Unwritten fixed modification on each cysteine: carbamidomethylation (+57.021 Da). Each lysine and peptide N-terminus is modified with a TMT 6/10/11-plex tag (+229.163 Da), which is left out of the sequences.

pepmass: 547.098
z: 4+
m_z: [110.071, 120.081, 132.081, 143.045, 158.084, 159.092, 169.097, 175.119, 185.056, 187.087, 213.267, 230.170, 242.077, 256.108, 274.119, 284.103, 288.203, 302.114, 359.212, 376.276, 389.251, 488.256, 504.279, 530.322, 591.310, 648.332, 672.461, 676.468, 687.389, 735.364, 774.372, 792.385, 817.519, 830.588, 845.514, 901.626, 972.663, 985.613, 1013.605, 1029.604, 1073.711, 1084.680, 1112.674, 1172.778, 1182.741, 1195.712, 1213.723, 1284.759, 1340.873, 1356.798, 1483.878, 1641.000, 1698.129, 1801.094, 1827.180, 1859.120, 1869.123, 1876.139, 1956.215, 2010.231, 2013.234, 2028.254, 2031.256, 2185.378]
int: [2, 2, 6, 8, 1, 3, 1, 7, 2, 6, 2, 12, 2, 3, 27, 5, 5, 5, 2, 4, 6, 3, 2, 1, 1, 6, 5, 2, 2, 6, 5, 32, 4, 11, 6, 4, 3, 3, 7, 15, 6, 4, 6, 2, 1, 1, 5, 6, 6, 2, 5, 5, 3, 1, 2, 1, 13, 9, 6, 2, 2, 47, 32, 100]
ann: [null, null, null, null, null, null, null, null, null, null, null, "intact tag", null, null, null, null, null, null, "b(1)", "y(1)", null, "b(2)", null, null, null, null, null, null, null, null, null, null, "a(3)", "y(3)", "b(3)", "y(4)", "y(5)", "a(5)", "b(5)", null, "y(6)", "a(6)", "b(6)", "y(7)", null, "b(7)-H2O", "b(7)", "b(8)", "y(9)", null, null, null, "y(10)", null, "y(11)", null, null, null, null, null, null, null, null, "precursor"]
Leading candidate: EEKPAVTAAPKK
Probability correct: 0.99
Alternatives: none close
Calculated mass: 2184.3653 Da; Intensity explained: 40%; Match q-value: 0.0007; Protein's organism: Homo sapiens; Neutral mass: 2184.363 Da; Residues the ladder does not order: P4-A5, P10-K11

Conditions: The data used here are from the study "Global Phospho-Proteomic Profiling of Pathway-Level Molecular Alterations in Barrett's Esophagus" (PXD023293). The sample is from Homo sapiens. Sample details: material: esophageal biopsy; multiplexed: Barrett's esophagus, paired adjacent normal and non-Barrett's control biopsies. The proteins underwent trypsin digestion. Recorded on Q Exactive HF-X. Fragment m/z values are singly charged equivalents where a charge could be assigned, and as recorded otherwise.